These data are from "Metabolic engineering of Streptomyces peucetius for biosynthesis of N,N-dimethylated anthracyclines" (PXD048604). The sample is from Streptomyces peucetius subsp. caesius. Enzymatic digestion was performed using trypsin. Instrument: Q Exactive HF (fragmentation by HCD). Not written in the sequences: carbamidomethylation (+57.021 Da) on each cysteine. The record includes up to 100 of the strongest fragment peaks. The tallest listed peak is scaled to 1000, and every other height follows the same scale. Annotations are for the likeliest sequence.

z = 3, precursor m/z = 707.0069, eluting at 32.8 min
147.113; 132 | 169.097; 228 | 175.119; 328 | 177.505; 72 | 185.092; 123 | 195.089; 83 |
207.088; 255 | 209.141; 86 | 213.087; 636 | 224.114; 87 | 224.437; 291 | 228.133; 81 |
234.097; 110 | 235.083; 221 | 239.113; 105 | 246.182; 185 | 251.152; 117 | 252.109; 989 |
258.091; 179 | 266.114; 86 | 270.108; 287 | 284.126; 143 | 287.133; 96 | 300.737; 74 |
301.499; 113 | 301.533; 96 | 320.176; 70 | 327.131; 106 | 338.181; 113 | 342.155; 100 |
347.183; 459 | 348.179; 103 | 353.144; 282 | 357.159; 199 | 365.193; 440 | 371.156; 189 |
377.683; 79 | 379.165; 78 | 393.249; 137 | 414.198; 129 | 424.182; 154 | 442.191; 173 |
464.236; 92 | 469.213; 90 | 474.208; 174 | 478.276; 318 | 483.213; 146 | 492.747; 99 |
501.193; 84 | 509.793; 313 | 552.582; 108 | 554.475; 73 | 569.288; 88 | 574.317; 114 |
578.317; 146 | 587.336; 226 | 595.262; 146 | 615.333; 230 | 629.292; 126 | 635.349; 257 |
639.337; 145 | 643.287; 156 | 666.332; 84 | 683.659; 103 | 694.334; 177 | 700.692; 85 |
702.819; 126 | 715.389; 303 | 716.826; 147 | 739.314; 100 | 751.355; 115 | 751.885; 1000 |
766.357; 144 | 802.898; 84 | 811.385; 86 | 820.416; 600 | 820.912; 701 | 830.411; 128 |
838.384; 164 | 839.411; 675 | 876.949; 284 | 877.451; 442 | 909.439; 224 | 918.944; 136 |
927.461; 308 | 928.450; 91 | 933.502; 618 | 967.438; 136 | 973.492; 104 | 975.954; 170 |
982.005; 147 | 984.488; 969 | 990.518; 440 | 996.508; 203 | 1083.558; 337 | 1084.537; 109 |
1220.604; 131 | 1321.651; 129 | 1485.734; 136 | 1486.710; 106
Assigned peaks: 984.49 -> y10 | 839.41 -> y16^2 | 1083.56 -> y11 | 927.46 -> y9 | 715.39 -> y7 | 270.11 -> int. PDG | 169.10 -> b2 | 587.34 -> y5 | 909.44 -> y18-H2O^2 | 357.16 -> int. PCV | 371.16 -> int. PDGT | 246.18 -> y2 | 694.33 -> int. PCVTHV | 442.19 -> b5 | 975.95 -> y19^2 | 424.18 -> b5-H2O | 595.26 -> int. PCVTH | 284.13 -> b3 | 393.25 -> y3 | 967.44 -> y19-NH3^2 | 147.11 -> y1 | 1220.60 -> y12 | 414.20 -> a5 | 1321.65 -> y13 | 830.41 -> y8 | 702.82 -> b14^2 | 338.18 -> int. VTH | 327.13 -> int. GPDG | 342.16 -> int. GHF | 492.75 -> y10^2 | 464.24 -> y9^2 | 266.11 -> b3-H2O
Proposed peptide: APDGTPCVTHVGPDGAGHFVK
Estimated probability: 0.99
Calculated monoisotopic mass: 2117.9953 Da | Error: +1.7 ppm | Matched intensity: 32% | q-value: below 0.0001 | Protein match: 6-phosphogluconate dehydrogenase, decarboxylating (gndA, A0ABY6IFW0) | Position in protein: 165-185 | Taxon: Streptomyces peucetius | Precursor neutral mass: 2117.999 Da
Probable second peptide in the scan: HNLLHPEEEQRVPYVTR [z=3] - 175.12 -> y1 | 252.11 -> b2 | 365.19 -> b3 | 478.28 -> b4 | 615.33 -> b5 | 635.35 -> y5